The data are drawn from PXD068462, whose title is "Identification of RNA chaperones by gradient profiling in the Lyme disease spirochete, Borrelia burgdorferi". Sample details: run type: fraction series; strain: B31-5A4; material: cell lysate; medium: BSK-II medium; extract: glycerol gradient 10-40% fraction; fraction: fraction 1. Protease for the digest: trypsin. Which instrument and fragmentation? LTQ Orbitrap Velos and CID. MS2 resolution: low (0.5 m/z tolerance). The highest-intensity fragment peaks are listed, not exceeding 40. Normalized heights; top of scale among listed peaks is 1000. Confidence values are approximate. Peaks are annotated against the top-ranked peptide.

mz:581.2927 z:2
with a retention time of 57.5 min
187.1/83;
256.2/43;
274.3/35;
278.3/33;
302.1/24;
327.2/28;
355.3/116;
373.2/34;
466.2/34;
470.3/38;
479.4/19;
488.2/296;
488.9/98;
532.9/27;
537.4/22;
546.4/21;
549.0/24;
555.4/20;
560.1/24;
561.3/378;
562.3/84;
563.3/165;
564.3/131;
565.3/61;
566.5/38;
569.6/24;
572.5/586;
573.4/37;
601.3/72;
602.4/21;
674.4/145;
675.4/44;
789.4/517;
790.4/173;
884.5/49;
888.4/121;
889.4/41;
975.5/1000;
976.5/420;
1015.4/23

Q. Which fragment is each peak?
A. [(187.1, "b2+"), (256.2, "b3-H2O+"), (274.3, "b3+"), (278.3, "y2+"), (355.3, "b4-H2O+"), (373.2, "b4+"), (470.3, "b5-H2O+"), (488.2, "b5+"), (561.3, "y5+"), (562.3, "y5+ isotope"), (572.5, "precursor-H2O++"), (601.3, "b6+"), (602.4, "b6+ isotope"), (674.4, "y6+"), (675.4, "y6+ isotope"), (789.4, "y7+"), (790.4, "y7+ isotope"), (884.5, "b9+"), (888.4, "y8+"), (889.4, "y8+ isotope"), (975.5, "y9+"), (976.5, "y9+ isotope"), (1015.4, "b10+")]

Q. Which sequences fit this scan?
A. SVSVDLPGEMK, probability 0.99

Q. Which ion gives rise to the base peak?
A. The peak at m/z 975.5 is y9+: the last 9 residues (SVDLPGEMK), charge 1+.